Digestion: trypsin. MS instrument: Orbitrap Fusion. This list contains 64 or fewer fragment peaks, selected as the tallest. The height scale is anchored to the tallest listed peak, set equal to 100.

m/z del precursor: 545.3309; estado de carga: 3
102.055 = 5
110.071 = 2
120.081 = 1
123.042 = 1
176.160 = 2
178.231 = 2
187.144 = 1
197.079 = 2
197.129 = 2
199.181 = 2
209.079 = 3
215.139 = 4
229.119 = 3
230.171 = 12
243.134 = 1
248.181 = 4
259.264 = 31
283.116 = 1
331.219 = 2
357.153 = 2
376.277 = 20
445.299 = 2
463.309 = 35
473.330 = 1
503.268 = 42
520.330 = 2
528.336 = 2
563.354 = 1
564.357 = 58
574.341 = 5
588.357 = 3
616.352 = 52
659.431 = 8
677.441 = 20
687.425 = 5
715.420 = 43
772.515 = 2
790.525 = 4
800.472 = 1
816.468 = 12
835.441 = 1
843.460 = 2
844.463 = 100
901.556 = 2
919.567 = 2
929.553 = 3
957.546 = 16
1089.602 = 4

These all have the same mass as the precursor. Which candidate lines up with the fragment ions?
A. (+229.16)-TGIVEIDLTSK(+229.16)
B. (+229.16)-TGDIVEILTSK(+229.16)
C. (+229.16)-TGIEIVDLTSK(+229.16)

B, i.e. (+229.16)-TGDIVEILTSK(+229.16).

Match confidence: confident, 99%
Ions assigned:
* 102.055 = imm E
* 187.144 = LT-CO internal
* 197.129 = LT-H2O internal
* 215.139 = LT internal
* 229.119 = DI internal
* 230.171 = intact tag
* 243.134 = EI internal
* 331.219 = b(1)
* 376.277 = y(1)
* 445.299 = y(2)-H2O
* 463.309 = y(2)
* 503.268 = b(3)
* 564.357 = y(3)
* 588.357 = a(4)
* 616.352 = b(4)
* 659.431 = y(4)-H2O
* 677.441 = y(4)
* 687.425 = a(5)
* 715.420 = b(5)
* 772.515 = y(5)-H2O
* 790.525 = y(5)
* 816.468 = a(6)
* 844.463 = b(6)
* 901.556 = y(6)-H2O
* 919.567 = y(6)
* 929.553 = a(7)
* 957.546 = b(7)